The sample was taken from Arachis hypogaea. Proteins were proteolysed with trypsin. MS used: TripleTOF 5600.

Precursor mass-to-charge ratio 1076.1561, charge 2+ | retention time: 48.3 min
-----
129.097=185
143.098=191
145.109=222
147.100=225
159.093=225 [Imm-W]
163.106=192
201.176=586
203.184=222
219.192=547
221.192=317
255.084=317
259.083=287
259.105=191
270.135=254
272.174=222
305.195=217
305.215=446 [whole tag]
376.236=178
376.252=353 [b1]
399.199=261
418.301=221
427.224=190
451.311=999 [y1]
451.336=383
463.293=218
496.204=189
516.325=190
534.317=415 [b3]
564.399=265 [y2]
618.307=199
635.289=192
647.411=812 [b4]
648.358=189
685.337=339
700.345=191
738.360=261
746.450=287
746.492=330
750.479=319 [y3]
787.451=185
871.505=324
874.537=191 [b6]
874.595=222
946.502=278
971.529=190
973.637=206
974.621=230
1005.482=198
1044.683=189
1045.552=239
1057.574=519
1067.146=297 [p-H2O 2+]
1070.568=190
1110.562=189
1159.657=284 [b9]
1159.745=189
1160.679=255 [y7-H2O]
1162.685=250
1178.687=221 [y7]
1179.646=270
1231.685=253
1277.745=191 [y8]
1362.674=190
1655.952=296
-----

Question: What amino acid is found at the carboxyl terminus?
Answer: That is lysine (K).

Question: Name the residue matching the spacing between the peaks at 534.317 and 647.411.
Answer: Here the gap is 113.094, a match for leucine or isoleucine (L/I) with its residue mass of 113.084.

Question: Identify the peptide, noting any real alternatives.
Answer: [+304.2054]-ASALVQVADIEWIK[+304.2054]
Estimated confidence: 99%

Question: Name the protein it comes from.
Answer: RRM domain-containing protein (Ahy_B05g074493, A0A444YZ31), residues 1022 to 1035; it is shared, with other genes numbering 1.

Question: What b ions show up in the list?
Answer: b1, b3, b4, b6 and b9.

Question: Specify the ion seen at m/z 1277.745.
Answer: You are looking at y8 at m/z 1277.745, which corresponds to the last 8 residues (VADIEWIK), charge 1+.